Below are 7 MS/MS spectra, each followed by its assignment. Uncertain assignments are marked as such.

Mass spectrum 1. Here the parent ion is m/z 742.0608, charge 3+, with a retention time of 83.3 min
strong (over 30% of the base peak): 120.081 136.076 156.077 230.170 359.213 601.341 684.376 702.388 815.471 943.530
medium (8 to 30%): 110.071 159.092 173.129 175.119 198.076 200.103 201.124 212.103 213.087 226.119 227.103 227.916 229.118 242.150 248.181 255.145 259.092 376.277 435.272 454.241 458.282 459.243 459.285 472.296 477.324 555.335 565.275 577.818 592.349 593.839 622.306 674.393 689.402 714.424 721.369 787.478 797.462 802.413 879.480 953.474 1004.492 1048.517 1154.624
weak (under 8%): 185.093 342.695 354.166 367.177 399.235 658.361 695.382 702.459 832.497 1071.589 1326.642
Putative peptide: [TMT6plex]-ELETLQQTVEELQAQVH
Confidence: confident
Protein's organism: Homo sapiens
Peak identities:
imm(H) 110.071
y1 156.077
int. TV-CO 173.129
int. QA 200.103
int. TV 201.124
int. VE 229.118
tag ion 230.170
int. LQ 242.150
y2 255.145
int. EE 259.092
b1 359.213
y4 454.241
b2 472.296
y5-NH3 565.275
b3 601.341
a4 674.393
b4-H2O 684.376
y6 695.382
b4 702.388
a5 787.478
b5-H2O 797.462
b5 815.471
b6 943.530
y8 953.474
b7 1071.589
b8-H2O 1154.624

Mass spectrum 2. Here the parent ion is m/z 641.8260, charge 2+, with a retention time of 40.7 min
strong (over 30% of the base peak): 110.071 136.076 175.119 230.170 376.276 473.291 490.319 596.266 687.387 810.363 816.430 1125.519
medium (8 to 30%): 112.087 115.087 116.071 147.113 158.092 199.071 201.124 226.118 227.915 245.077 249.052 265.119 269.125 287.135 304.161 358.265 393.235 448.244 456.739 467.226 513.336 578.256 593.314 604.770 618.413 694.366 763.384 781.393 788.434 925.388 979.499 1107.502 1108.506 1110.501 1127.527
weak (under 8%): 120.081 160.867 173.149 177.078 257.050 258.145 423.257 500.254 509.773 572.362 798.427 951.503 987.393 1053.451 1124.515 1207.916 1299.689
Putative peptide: [TMT6plex]-KDVDEYER
Confidence: likely
Next best: K[TMT6plex]DVDEYER - unlikely
Positional isomers that this scan does not fully resolve.
Protein's organism: Homo sapiens
Peak identities for the leading candidate:
imm(R-NH3) 112.087
imm(Y) 136.076
y1-NH3 158.092
y1 175.119
tag ion 230.170
int. DE 245.077
y2-NH3 287.135
y2 304.161
b1 358.265
y3 467.226
b2 473.291
b3 572.362
y4-H2O 578.256
y4 596.266
b4 687.387
a5 788.434
b5-H2O 798.427
y6 810.363
b5 816.430
y7 925.388
a6 951.503
b6 979.499

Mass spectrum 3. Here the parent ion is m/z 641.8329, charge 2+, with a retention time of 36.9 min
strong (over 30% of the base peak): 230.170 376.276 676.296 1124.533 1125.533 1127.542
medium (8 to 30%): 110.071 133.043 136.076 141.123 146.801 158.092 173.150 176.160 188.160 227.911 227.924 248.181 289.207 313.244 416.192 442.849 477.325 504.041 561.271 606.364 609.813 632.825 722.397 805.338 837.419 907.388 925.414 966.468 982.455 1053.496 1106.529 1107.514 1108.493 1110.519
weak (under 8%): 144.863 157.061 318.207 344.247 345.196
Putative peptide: [TMT6plex]-SEDDETK[TMT6plex] picked at isotope +1
Confidence: probable
Protein's organism: Homo sapiens
Peak identities:
tag ion 230.170
a1 289.207
y1 376.276
y2 477.325
b3 561.271
y3 606.364
b4 676.296
b5 805.338

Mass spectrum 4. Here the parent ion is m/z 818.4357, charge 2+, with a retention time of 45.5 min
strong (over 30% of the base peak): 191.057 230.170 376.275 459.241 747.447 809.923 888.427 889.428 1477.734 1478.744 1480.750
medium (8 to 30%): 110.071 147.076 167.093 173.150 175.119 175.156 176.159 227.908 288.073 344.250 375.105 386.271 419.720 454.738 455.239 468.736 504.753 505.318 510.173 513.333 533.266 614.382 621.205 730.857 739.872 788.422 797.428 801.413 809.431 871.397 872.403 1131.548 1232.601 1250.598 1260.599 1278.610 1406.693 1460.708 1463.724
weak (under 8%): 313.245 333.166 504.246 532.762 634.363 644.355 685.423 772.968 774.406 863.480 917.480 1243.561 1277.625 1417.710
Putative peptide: [TMT6plex]-REEEDIEEK[TMT6plex] picked at isotope +1
Confidence: confident
Protein's organism: Homo sapiens
Peak identities:
tag ion 230.170
y1 376.275
b1 386.271
y2 505.318
y3 634.363
b3 644.355
y4 747.447
b5-NH3 871.397
b5-NH3+i 872.403
b5 888.427
b5+i 889.428

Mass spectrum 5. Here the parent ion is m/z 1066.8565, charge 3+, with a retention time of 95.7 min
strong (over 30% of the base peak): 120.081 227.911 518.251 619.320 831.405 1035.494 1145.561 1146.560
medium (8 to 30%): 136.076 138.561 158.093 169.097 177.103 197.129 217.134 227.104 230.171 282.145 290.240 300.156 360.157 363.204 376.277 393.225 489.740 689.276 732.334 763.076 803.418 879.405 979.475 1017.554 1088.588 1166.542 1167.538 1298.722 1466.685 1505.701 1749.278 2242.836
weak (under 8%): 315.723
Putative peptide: [TMT6plex]-DQSDGVFGMLGEILPFDPAVGSDPEFAR picked at isotope +3
Confidence: probable
Protein's organism: Homo sapiens
Peak identities:
imm(F) 120.081
y1-NH3 158.093
tag ion 230.171
int. LGE-H2O 282.145
int. LGE 300.156
int. PFD 360.157
y3 393.225
y5 619.320
b5 732.334
b6 831.405
b8 1035.494
y11 1145.561
y11+i 1146.560
b9 1166.542
b9+i 1167.538

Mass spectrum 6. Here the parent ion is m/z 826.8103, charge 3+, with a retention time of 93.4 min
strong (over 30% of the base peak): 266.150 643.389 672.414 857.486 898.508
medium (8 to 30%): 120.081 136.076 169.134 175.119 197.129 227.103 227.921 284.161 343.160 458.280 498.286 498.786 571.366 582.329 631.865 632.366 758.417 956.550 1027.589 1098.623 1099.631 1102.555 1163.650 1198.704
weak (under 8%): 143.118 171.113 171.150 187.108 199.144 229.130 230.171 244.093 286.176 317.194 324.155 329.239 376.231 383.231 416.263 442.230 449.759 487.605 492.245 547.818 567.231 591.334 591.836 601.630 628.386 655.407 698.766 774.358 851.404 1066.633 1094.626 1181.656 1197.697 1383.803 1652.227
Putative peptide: [TMT6plex]-VEITPEPVSVVAAVVDGAVVAAR picked at isotope +1
Confidence: confident
Protein's organism: Homo sapiens
Peak identities:
int. VA-CO 143.118
int. PV-CO 169.134
int. VA 171.113
int. VV-CO 171.150
y1 175.119
int. VS 187.108
int. PV 197.129
int. VV 199.144
int. PE 227.103
y2-NH3 229.130
tag ion 230.171
int. DGA 244.093
int. PVS-H2O 266.150
int. PVS 284.161
int. VSV 286.176
y3 317.194
int. PEP 324.155
b1 329.239
int. VDGA 343.160
int. PVSV 383.231
y4 416.263
b2 458.280
b3 571.366
y7 643.389
b4 672.414
y8 758.417
y9 857.486
b6 898.508
y10 956.550
y11 1027.589
a8 1066.633
b8 1094.626
y12 1098.623
y12+i 1099.631
b9-H2O 1163.650
b9 1181.656
y13 1197.697
y13+i 1198.704
y15 1383.803

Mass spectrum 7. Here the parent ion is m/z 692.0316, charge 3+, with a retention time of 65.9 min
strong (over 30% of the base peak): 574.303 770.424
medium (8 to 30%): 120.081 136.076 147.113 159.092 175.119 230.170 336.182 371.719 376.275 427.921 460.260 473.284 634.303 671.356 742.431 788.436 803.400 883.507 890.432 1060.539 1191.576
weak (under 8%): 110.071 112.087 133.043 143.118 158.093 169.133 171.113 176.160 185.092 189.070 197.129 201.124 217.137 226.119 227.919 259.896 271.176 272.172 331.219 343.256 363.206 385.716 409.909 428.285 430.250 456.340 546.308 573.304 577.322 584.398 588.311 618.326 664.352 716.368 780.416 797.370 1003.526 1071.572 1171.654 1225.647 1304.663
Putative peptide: [TMT6plex]-TENPVIMGLSSQN[Deamidated]GQLR
Confidence: confident
Protein's organism: Homo sapiens
Peak identities:
imm(R-NH3) 112.087
int. GL-CO 143.118
y1-NH3 158.093
int. PV-CO 169.133
int. GL 171.113
y1 175.119
int. MG 189.070
int. PV 197.129
int. LS 201.124
tag ion 230.170
y2-NH3 271.176
b1 331.219
b2 460.260
y4 473.284
a3 546.308
b3 574.303
y5 588.311
b4 671.356
y6 716.368
a5 742.431
b5 770.424
y7 803.400
b6 883.507
y8 890.432
y10 1060.539
b8 1071.572
y11 1191.576
y12 1304.663

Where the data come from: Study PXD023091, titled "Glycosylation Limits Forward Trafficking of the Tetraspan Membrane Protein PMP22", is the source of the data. Taxon: Homo sapiens. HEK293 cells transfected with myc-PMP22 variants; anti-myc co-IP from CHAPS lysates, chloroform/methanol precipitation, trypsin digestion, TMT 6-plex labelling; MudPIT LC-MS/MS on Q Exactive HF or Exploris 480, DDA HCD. The sample: strain: HEK293; material: cell lysate; treatment: anti-myc co-immunoprecipitation (PMP22 bait); extract: anti-myc immunoprecipitate; method: TMT 6-plex, MudPIT LC-MS/MS. The enzyme used for digestion was trypsin. The fragmentation method was HCD.